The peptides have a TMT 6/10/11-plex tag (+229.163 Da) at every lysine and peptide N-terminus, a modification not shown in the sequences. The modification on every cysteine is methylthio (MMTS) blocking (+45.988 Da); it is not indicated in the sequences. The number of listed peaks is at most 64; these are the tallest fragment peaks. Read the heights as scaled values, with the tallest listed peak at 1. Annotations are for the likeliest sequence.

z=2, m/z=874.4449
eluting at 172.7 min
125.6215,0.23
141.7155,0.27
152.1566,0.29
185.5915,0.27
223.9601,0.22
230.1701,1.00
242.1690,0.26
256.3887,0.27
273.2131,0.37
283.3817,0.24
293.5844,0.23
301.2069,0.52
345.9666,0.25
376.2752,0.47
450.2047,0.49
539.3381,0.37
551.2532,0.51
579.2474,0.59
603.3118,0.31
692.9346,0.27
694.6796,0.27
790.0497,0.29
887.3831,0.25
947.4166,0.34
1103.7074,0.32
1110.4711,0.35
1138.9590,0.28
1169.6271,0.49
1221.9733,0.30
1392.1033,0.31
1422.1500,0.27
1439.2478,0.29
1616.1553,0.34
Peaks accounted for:
| m/z | ion |
|---|---|
| 376.2752 | y1 +K |
| 539.3381 | y2 +Y |
| 1169.6271 | y8 |
| 301.2069 | b1 +A |
| 450.2047 | b2 +C |
| 579.2474 | b3 +E |
| 947.4166 | b7 |
| 1110.4711 | b8 +Y |
| 273.2131 | a1 |
| 551.2532 | a3 |
| 230.1701 | tag ion |
Sequence: ACEPGVDYVYK - secure, 99%
Mods: only the fixed ones; Elemental formula: C73[13C]8H124N14[15N]2O22S2; Calculated monoisotopic mass: 1746.8727 Da; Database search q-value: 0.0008; Observed mass: 1746.875 Da; Order not fixed by the main ion series: P4-D7

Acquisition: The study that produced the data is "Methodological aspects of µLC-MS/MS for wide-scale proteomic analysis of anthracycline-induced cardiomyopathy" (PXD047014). This one is from Oryctolagus cuniculus. Sample details: strain: New Zealand White; material: left ventricular myocardium; tmt channels: daunorubicin-treated and saline control, 3 animals each. Proteolysis: trypsin. Run on Q Exactive, fragmented with HCD.